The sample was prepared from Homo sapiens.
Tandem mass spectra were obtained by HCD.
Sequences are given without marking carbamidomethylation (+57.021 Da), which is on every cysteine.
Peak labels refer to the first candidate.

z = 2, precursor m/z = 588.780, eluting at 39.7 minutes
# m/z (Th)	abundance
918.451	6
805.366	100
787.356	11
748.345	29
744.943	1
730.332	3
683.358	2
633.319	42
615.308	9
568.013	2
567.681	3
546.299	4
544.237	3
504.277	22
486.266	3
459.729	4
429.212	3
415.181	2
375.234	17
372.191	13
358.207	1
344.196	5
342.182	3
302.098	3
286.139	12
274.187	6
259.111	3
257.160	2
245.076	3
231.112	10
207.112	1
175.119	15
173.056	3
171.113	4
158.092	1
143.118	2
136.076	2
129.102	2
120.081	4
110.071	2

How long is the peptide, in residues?
The peptide has 10 residues.

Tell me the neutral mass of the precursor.
Mass (neutral) 1175.545 Da, computed as (m/z − 1.00728) × 2.

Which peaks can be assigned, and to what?
175.119 y1; 274.187 y2; 375.234 y3; 504.277 y4; 633.319 y5; 748.345 y6; 805.366 y7; 918.451 y8; 459.729 y8++; 372.191 b3; 429.212 b4; 544.237 b5; 158.092 y1-NH3; 257.160 y2-NH3; 358.207 y3-NH3; 486.266 y4-H2O; 615.308 y5-H2O; 730.332 y6-H2O; 787.356 y7-H2O; 231.112 a2; 344.196 a3; 143.118 internal-LG-CO; 171.113 internal-LG; 173.056 internal-GD; 245.076 internal-DE; 286.139 internal-LGD; 302.098 internal-GDE; 415.181 internal-LGDE; 120.081 F immonium

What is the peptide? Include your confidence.
* [Gln->pyro-Glu]-QFLGDEETVR - very strong, 99%

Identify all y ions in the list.
y1, y2, y3, y4, y5, y6, y7 and y8.

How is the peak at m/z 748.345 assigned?
The peak at m/z 748.345 comes from y6, that is, the last 6 residues (DEETVR), charge 1+.

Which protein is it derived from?
Phosphoglycerate mutase 2 (PGAM2, P15259), residues 231 to 240; number of other genes with the same peptide: 1.

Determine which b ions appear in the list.
b3, b4 and b5.